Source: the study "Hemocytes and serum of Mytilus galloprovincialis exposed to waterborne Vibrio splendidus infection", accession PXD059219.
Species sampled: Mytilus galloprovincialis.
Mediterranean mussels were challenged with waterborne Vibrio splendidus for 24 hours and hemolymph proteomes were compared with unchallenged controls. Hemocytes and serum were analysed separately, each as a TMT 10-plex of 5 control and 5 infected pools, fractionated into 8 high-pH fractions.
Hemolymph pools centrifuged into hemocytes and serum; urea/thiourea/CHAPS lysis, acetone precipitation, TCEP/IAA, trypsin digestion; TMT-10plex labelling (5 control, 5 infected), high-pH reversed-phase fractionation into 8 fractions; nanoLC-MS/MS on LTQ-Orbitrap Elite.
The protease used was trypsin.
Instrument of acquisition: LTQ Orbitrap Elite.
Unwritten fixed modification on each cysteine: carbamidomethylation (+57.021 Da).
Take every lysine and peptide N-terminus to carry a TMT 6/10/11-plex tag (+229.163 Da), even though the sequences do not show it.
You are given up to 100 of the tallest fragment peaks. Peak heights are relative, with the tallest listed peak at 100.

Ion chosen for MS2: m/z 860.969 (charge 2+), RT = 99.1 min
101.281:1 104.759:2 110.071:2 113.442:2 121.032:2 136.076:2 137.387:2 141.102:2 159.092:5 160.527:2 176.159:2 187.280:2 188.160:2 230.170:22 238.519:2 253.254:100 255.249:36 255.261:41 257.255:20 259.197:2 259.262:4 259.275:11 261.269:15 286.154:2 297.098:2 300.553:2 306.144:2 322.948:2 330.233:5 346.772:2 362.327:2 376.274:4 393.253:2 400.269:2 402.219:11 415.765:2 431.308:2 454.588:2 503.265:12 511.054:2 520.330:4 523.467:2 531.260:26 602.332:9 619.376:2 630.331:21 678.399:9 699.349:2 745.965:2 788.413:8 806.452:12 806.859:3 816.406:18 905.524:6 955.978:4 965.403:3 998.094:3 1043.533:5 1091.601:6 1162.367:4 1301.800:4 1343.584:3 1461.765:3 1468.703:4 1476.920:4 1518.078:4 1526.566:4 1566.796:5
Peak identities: y1 376.27 | y3 520.33 | y5 678.40 | y6 806.45 | y7 905.52 | y8 1091.60 | b2 402.22 | b3 531.26 | b4 630.33 | b5 816.41 | b7 1043.53 | a1 259.20 | a3 503.27 | a4 602.33 | a5 788.41 | W immonium 159.09 | intact tag 230.17
Sequence: GDEVWVQGTSGK
Conf.: 99%
Modified residues: only the fixed ones
Intensity explained: 35%
Taxon: Mytilus galloprovincialis
Neutral mass: 1719.923 Da